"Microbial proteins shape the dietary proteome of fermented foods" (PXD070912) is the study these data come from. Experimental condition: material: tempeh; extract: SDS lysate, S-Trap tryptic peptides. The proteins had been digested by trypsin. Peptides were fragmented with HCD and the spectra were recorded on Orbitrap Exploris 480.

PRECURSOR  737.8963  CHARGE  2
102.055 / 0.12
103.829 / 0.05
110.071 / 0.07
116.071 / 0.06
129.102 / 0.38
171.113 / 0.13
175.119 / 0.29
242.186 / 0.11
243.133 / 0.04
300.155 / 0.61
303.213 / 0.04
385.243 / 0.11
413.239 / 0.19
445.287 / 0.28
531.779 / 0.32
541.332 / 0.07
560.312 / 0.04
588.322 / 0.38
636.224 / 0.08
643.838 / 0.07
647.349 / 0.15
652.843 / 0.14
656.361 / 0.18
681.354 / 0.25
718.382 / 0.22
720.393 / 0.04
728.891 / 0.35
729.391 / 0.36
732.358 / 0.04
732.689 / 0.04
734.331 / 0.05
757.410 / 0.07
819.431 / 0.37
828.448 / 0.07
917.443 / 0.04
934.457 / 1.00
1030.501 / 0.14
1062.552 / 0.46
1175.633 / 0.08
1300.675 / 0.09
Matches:
  LGELKDTASDAAKR 0.99
Elemental formula: C61H107N19O23; Precursor mass error: -0.5 ppm; Neutral mass: 1473.778 Da
Annotated peaks: 175.119 [y1], 303.213 [y2], 445.287 [y4], 560.312 [y5], 647.349 [y6], 718.382 [y7], 819.431 [y8], 934.457 [y9], 1062.552 [y10], 531.779 [y10++], 1175.633 [y11], 588.322 [y11++], 652.843 [y12++], 681.354 [y13++], 171.113 [b2], 300.155 [b3], 413.239 [b4], 541.332 [b5], 656.361 [b6], 757.410 [b7], 828.448 [b8], 1030.501 [b10], 1300.675 [b13], 643.838 [y12-H2O++], 385.243 [a4], 728.891 [precursor-H2O++], 242.186 [LK internal], 243.133 [EL internal], 102.055 [immonium E], 729.391 [precursor-H2O++ M+1]